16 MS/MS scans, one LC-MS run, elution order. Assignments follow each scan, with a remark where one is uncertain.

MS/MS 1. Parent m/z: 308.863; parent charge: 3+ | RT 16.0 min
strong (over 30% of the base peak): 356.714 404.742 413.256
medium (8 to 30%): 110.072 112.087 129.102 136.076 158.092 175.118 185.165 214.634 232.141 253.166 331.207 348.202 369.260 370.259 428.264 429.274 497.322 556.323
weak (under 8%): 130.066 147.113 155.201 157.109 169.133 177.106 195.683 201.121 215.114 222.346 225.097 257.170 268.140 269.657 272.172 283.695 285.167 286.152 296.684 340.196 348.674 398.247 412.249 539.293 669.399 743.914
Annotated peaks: 175.118 y1 +R; 232.141 y2 +G; 331.207 y3 +V; 428.264 y4 +P; 214.634 y4 2+; 556.323 y5 +Q; 356.714 y6 2+ +R; 413.256 y7 2+ +I; 369.260 b3 +VIR; 497.322 b4 +Q; 157.109 y1-H2O; 158.092 y1-NH3; 215.114 y2-NH3; 539.293 y5-NH3; 348.202 y6-NH3 2+; 404.742 y7-NH3 2+; 185.165 a2; 257.170 int. RQ-CO; 285.167 int. RQ; 112.087 R-NH3 immonium
Best match: VIRQPVGR
Match probability: 99%
Theoretical neutral mass: 923.5665 Da; Residues the ladder does not order: none

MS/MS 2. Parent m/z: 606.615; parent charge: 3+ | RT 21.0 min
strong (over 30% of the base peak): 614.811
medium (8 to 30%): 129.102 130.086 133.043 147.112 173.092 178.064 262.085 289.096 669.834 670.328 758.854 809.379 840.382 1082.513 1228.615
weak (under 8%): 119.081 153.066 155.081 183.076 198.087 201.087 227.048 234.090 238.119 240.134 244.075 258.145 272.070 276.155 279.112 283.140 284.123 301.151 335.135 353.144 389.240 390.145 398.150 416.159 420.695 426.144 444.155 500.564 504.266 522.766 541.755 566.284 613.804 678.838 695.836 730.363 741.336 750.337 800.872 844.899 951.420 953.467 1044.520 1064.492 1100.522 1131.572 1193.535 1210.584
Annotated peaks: 147.112 y1 +K; 276.155 y2 +E; 389.240 y3 +I; 504.266 y4 +D; 730.363 y6 +PE; 1044.520 y9 +GTR; 522.766 y9 2+; 1131.572 y10 +S; 566.284 y10 2+; 1228.615 y11 +P; 614.811 y11 2+; 678.838 y12 2+ +Q; 758.854 y13 2+ +C(cam); 809.379 y14 2+ +T; 844.899 y15 2+ +A; 201.087 b2 +EA; 129.102 y1-H2O; 130.086 y1-NH3; 258.145 y2-H2O; 669.834 y12-H2O 2+; 670.328 y12-NH3 2+; 750.337 y13-NH3 2+; 800.872 y14-NH3 2+; 183.076 b2-H2O; 284.123 b3-H2O; 444.155 b4-H2O; 173.092 a2; 234.090 int. TC(cam)-CO; 244.075 int. TC(cam)-H2O; 262.085 int. TC(cam); 289.096 int. C(cam)Q; 390.145 int. TC(cam)Q; 133.043 C(cam) immonium
Best match: EATC(cam)QPSGTRPEDIEK
Match probability: 99%
Theoretical neutral mass: 1816.8261 Da; Species: Mus musculus; Residues the ladder does not order: G8-R10, P11-E12

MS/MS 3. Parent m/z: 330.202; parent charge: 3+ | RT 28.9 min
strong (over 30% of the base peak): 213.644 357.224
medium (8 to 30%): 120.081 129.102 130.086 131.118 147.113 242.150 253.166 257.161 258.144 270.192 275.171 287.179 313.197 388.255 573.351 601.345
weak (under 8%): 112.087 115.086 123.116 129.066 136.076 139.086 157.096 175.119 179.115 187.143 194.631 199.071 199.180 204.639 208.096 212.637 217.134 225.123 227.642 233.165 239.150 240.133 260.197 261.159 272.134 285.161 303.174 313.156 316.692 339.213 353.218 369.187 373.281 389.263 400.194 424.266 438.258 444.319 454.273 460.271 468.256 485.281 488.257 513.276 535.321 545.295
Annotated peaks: 147.113 y1 +K; 275.171 y2 +Q; 388.255 y3 +L; 194.631 y3 2+; 535.321 y4 +F; 316.692 y5 2+ +P; 438.258 y7 2+ +RS; 270.192 b2 +LR; 357.224 b3 +S; 179.115 b3 2+; 454.273 b4 +P; 227.642 b4 2+; 601.345 b5 +F; 129.102 y1-H2O; 130.086 y1-NH3; 257.161 y2-H2O; 258.144 y2-NH3; 253.166 b2-NH3; 339.213 b3-H2O; 573.351 a5; 233.165 int. FL-CO; 242.150 int. LQ; 261.159 int. FL; 488.257 int. RSPF; 112.087 R-NH3 immonium; 120.081 F immonium
Best match: LRSPFLQK
Match probability: 99%
Theoretical neutral mass: 987.5866 Da; Residues the ladder does not order: none

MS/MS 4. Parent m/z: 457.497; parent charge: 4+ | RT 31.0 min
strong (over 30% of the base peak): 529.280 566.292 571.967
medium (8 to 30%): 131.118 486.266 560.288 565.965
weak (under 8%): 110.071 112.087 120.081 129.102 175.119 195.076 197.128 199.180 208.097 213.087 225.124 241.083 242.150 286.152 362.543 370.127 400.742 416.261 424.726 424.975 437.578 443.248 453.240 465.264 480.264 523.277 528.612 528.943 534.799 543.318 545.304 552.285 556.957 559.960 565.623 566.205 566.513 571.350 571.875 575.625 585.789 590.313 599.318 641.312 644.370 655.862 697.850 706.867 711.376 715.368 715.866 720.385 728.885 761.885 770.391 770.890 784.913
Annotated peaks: 175.119 y1 +R; 416.261 y3 +LQ; 545.304 y4 +E; 644.370 y5 +V; 400.742 y6 2+ +R; 465.264 y7 2+ +E; 543.318 y8 2+ +R; 362.543 y8 3+; 443.248 y10 3+ +LE; 728.885 y11 2+ +E; 486.266 y11 3+; 529.280 y12 3+ +E; 571.967 y13 3+ +Q; 242.150 b2 +LQ; 286.152 y2-NH3; 534.799 y8-NH3 2+; 599.318 y9-NH3 2+; 655.862 y10-NH3 2+; 720.385 y11-NH3 2+; 784.913 y12-NH3 2+; 225.124 b2-NH3; 697.850 b11-NH3 2+; 453.240 parent-NH3 4+; 112.087 R-NH3 immonium
Best match: LQEELERERVELQR
Match probability: 99%
Theoretical neutral mass: 1825.9646 Da; Residues the ladder does not order: L5-E6, L12-Q13

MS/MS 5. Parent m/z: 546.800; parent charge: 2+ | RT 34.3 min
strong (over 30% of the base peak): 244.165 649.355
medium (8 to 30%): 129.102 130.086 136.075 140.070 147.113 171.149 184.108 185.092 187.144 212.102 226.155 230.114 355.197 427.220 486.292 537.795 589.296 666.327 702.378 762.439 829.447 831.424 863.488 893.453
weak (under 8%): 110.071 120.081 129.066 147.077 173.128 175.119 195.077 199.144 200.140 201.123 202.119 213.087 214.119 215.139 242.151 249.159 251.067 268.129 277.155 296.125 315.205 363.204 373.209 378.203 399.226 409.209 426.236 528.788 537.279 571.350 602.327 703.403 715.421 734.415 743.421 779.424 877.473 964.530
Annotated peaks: 147.113 y1 +K; 244.165 y2 +P; 373.209 y3 +E; 486.292 y4 +L; 649.355 y5 +Y; 762.439 y6 +L; 863.488 y7 +T; 964.530 y8 +T; 230.114 b2 +QT; 129.102 y1-H2O; 130.086 y1-NH3; 226.155 y2-H2O; 355.197 y3-H2O; 212.102 b2-H2O; 213.087 b2-NH3; 426.236 b4-H2O; 427.220 b4-NH3; 589.296 b5-H2O; 702.378 b6-H2O; 831.424 b7-H2O; 202.119 a2; 537.795 parent-H2O 2+; 187.144 int. TL-CO; 215.139 int. TL; 249.159 int. LY-CO; 277.155 int. LY; 378.203 int. TLY; 136.075 Y immonium
Best match: QTTLYLEPK
Match probability: 99%
Theoretical neutral mass: 1091.5863 Da; Residues the ladder does not order: none

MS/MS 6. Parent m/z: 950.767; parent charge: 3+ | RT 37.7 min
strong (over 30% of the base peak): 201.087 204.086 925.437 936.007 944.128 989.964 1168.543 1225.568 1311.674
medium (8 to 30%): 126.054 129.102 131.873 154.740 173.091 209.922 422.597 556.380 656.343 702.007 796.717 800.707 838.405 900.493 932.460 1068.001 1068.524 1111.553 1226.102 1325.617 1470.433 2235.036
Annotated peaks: 1311.674 y12; 656.343 y12 2+; 838.405 y16 2+; 925.437 y18 2+ +SS; 989.964 y19 2+ +E; 1068.001 y21 2+ +GV; 1168.543 y23 2+ +NS; 1225.568 y24 2+ +N; 1325.617 y26 2+ +AE; 201.087 b2 +AE; 129.102 y1-H2O; 173.091 a2
Best match: AEAENNSGVESSGYGSPGPTWDRGANLK
Match probability: 90%
Theoretical neutral mass: 2849.2852 Da; Residues the ladder does not order: A1-E2, A3-E4, N6-S7, G8-V9, G13-S16, P17-K28

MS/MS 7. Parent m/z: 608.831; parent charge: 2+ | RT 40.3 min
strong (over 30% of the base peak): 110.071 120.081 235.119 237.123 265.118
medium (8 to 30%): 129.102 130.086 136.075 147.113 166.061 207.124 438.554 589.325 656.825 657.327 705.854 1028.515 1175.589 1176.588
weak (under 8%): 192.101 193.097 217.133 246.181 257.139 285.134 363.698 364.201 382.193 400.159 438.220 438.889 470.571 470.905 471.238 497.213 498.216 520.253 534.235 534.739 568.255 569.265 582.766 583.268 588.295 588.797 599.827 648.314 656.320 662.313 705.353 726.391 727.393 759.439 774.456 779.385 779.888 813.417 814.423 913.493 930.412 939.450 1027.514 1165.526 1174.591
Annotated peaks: 147.113 y1 +K; 774.456 y6; 129.102 y1-H2O; 130.086 y1-NH3; 939.450 b8-H2O; 599.827 parent-H2O 2+; 110.071 H immonium; 136.075 Y immonium
Best match: EAELHLTYLK
Match probability: 60%
Also possible: something unlisted, 40%
Likely also present: TYFPHFDVSHGSAQVK, 3+, precursor 607.30. Ions: 246.181 y2; 265.118 b2; 726.391 y7; 813.417 y8; 1027.514 y10; 1174.591 y11

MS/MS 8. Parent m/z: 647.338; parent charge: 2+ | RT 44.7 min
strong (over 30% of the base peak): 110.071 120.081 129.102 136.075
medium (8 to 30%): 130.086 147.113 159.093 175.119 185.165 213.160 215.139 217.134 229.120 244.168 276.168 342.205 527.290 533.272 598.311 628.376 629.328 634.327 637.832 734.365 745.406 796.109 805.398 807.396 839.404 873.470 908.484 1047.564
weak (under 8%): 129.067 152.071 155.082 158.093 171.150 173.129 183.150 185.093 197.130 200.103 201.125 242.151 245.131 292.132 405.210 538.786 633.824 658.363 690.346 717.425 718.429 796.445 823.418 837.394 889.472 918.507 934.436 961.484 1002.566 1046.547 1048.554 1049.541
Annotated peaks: 175.119 y1 +R; 276.168 y2 +T; 889.472 y7; 1002.566 y8 +L; 129.067 b2 +AG; 292.132 b3 +Y; 405.210 b4 +L; 745.406 b7 +RSP; 158.093 y1-NH3; 136.075 Y immonium; 159.093 W immonium
Best match: AGYLRSPSWTR
Match probability: 98%
Theoretical neutral mass: 1292.6626 Da; Species: Homo sapiens; Residues the ladder does not order: A1-G2, R5-P7, S8-W9

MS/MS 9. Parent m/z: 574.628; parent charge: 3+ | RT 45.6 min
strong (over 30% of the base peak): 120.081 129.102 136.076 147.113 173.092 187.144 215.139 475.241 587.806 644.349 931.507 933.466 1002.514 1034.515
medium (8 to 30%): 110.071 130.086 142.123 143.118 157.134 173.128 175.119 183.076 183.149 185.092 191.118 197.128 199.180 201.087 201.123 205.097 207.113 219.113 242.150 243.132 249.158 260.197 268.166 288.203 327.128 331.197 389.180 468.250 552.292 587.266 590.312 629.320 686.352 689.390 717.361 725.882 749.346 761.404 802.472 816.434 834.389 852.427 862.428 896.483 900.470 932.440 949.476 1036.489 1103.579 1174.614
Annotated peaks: 147.113 y1 +K; 834.389 y7; 933.466 y8 +V; 1103.579 y10 +GL; 552.292 y10 2+; 1174.614 y11 +A; 587.806 y11 2+; 644.349 y12 2+ +L; 725.882 y13 2+ +Y; 761.404 y14 2+ +A; 201.087 b2 +EA; 129.102 y1-H2O; 130.086 y1-NH3; 717.361 y13-NH3 2+; 183.076 b2-H2O; 173.092 a2; 242.150 int. LAG; 136.076 Y immonium
Best match: EAAYLAGLVSREDAEK
Match probability: 99%
Theoretical neutral mass: 1720.8632 Da; Species: Mus musculus; Residues the ladder does not order: E1-A2, G7-L8, S10-E15

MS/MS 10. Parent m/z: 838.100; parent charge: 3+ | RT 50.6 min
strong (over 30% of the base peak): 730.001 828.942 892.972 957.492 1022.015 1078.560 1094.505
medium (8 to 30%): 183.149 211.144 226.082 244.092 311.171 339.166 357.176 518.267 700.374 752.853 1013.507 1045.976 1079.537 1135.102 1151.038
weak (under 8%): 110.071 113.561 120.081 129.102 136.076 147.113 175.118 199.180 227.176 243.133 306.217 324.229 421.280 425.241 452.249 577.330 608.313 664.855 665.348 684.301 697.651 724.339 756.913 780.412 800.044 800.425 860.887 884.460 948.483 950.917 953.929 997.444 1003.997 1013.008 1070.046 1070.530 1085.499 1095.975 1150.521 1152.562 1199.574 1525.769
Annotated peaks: 175.118 y1 +R; 518.267 y4 +NQT; 608.313 y10 2+; 664.855 y11 2+ +L; 700.374 y12 2+ +A; 756.913 y13 2+ +I; 800.425 y14 2+ +S; 828.942 y15 2+ +G; 892.972 y16 2+ +Q; 957.492 y17 2+ +E; 1022.015 y18 2+ +E; 1078.560 y19 2+ +L; 1135.102 y20 2+ +L; 244.092 b2 +EN; 357.176 b3 +L; 884.460 y16-NH3 2+; 948.483 y17-H2O 2+; 1013.008 y18-H2O 2+; 1013.507 y18-NH3 2+; 1070.046 y19-NH3 2+; 226.082 b2-H2O; 339.166 b3-H2O; 452.249 b4-H2O; 199.180 int. LL-CO; 227.176 int. LL; 243.133 int. LE
Best match: ENLLEEQGSIALRQGQIDNQTR
Match probability: 90%
Theoretical neutral mass: 2511.2677 Da; Species: Mus musculus; Residues the ladder does not order: E1-N2, R13-D18, N19-T21

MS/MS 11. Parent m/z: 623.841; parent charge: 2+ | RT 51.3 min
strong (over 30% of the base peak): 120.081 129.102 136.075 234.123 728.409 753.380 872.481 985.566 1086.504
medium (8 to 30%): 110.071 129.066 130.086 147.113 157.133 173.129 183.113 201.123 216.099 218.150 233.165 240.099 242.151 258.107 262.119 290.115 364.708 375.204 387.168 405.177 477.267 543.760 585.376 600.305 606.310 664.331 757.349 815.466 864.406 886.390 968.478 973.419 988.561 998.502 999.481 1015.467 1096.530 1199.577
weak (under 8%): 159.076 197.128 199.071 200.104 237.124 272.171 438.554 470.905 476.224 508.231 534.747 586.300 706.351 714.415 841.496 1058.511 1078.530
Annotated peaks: 585.376 y5; 714.415 y6 +E; 815.466 y7 +T; 872.481 y8 +G; 985.566 y9 +L; 262.119 b2 +NF; 375.204 b3 +L; 234.123 a2; 120.081 F immonium
Best match: NFLGTEPIISR
Match probability: 99%
Theoretical neutral mass: 1245.6717 Da; Species: Mus musculus; Residues the ladder does not order: N1-F2, P7-R11
Likely also present: LSELDDRADALQAGASQFETSAAK, 4+, precursor 624.31. Ions: 147.113 y1; 201.123 b2; 218.150 y2; 477.267 y5; 606.310 y6; 753.380 y7; 1015.467 b9; 1086.504 b10; 1096.530 y11

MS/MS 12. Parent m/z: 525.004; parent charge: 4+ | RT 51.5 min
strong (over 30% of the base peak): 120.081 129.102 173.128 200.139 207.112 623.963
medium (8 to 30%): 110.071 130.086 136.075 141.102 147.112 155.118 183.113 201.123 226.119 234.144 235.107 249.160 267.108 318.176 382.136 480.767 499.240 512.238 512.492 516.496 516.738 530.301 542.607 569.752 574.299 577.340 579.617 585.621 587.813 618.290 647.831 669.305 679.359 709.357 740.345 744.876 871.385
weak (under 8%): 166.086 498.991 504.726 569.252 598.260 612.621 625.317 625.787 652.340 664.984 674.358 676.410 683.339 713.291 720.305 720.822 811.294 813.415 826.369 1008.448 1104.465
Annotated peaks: 147.112 y1 +K; 318.176 y3 +GN; 480.767 y8 2+; 530.301 y9 2+ +V; 587.813 y10 2+ +D; 652.340 y11 2+ +E; 709.357 y12 2+ +N; 744.876 y13 2+ +A; 542.607 y14 3+ +H; 585.621 y15 3+ +E; 623.963 y16 3+ +D; 129.102 y1-H2O; 130.086 y1-NH3; 200.139 a2; 382.136 int. DEH; 110.071 H immonium
Best match: NIDEHANEDVERMLLGNK
Match probability: 99%
Theoretical neutral mass: 2095.9957 Da; Species: Homo sapiens; Residues the ladder does not order: N1-I2, E11-L15, G16-N17

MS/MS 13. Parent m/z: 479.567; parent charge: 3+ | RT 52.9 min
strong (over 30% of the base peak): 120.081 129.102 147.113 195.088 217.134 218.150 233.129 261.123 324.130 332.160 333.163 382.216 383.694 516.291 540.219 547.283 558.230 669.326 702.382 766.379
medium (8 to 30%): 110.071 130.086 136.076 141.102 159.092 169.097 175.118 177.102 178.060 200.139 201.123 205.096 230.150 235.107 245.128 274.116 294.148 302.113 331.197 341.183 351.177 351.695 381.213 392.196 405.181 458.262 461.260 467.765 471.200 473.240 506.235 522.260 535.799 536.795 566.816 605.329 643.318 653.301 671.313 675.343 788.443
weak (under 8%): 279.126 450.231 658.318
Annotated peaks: 147.113 y1 +K; 294.148 y2 +M(ox); 522.260 y4 +VE; 669.326 y5 +F; 766.379 y6 +P; 383.694 y6 2+; 195.088 b2 +GH; 324.130 b3 +E; 471.200 b4 +F; 558.230 b5 +S; 671.313 b6 +I; 129.102 y1-H2O; 130.086 y1-NH3; 230.150 y2-CH4SO; 405.181 y3-H2O; 458.262 y4-CH4SO; 605.329 y5-CH4SO; 702.382 y6-CH4SO; 351.695 y6-CH4SO 2+; 540.219 b5-H2O; 653.301 b6-H2O; 643.318 a6; 473.240 int. PFVE; 110.071 H immonium; 120.081 F immonium
Best match: GHEFSIPFVEM(ox)K
Match probability: 99%
Theoretical neutral mass: 1435.6806 Da; Residues the ladder does not order: G1-H2, V9-E10

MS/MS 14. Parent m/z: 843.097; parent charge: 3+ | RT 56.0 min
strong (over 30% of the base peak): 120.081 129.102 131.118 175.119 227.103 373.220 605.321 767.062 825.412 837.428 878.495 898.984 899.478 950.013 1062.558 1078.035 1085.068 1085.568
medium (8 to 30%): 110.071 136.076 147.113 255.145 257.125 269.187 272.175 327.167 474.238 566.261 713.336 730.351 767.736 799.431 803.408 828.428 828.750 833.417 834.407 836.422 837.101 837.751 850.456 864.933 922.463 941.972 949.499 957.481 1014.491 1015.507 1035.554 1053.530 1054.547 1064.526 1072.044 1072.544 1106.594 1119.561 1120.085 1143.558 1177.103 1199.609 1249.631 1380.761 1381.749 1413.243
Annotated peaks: 175.119 y1 +R; 373.220 y3 +PT; 799.431 y7; 803.408 y14 2+; 941.972 y16 2+ +NY; 1015.507 y17 2+ +F; 1072.044 y18 2+ +L; 767.062 y19 3+ +R; 922.463 b7; 1053.530 b8 +M; 864.933 b14 2+; 1078.035 b18 2+; 1177.103 b20 2+ +PT; 1035.554 y9-NH3; 1106.594 y10-NH3; 837.101 parent-H2O 3+; 837.428 parent-NH3 3+; 120.081 F immonium; 136.076 Y immonium; 1072.544 y18 2+ isotope
Best match: IDRLFNYMYSTAPRPSLEPTR
Match probability: 90%
Theoretical neutral mass: 2526.2689 Da; Residues the ladder does not order: I1-D2, N6-Y7, Y9-R14, P15-E18, P19-T20

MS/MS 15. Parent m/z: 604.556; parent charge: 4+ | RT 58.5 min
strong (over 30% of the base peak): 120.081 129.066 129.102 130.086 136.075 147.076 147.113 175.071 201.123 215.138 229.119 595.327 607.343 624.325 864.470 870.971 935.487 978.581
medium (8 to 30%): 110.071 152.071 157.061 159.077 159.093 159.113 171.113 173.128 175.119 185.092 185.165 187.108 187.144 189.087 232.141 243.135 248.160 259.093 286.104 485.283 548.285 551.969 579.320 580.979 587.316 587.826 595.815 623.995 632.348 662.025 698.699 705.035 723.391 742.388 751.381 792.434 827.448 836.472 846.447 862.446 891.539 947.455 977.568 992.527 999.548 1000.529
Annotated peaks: 147.113 y1 +K; 248.160 y2 +T; 607.343 y5 +PYV; 548.285 y10 2+; 827.448 y15 2+; 551.969 y15 3+; 870.971 y16 2+ +S; 580.979 y16 3+; 935.487 y17 2+ +E; 623.995 y17 3+; 175.071 b2 +SS; 129.102 y1-H2O; 130.086 y1-NH3; 862.446 y16-NH3 2+; 157.061 b2-H2O; 286.104 b3-H2O; 147.076 a2; 120.081 F immonium; 136.075 Y immonium; 624.325 y17 3+ isotope
Best match: SSEEIESAFRALSSEGKPYVTK
Match probability: 90%
Theoretical neutral mass: 2414.1965 Da; Residues the ladder does not order: E3-I5, A8-L12, S13-K17, P18-V20

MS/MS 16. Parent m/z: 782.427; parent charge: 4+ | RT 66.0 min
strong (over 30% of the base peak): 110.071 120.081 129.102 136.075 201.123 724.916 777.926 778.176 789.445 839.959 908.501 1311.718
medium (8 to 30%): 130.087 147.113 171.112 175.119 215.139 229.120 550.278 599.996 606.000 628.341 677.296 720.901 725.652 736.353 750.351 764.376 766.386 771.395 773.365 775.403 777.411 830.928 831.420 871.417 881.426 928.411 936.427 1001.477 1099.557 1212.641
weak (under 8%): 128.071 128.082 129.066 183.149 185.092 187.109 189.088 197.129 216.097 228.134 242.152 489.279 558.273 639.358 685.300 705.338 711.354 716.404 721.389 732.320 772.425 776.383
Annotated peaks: 175.119 y1 +R; 724.916 y13 2+; 789.445 y14 2+ +E; 839.959 y15 2+ +T; 908.501 y16 2+ +H; 606.000 y16 3+; 229.120 b2 +LD; 1099.557 b9; 550.278 b9 2+; 1212.641 b10 +L; 1311.718 b11 +V; 775.403 b13 2+ +HT; 716.404 y13-NH3 2+; 830.928 b14-H2O 2+; 831.420 b14-NH3 2+; 201.123 a2; 777.926 parent-H2O 4+; 778.176 parent-NH3 4+; 171.112 int. VA; 185.092 int. PS; 197.129 int. TI-H2O; 215.139 int. TI; 216.097 int. TN; 110.071 H immonium
Best match: LDLERETIELVHTEPTNVAQLPSRIPR
Match probability: 90%
Theoretical neutral mass: 3125.6833 Da; Species: Mus musculus; Residues the ladder does not order: L1-D2, L3-E9, P15-P26

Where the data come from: The study's record names Homo sapiens and Mus musculus. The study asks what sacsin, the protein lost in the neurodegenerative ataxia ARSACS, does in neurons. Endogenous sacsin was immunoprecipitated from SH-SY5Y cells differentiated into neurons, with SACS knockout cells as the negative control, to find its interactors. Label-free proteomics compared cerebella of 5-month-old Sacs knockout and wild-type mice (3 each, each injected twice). The proteins were cleaved with trypsin. Precursors were fragmented using HCD.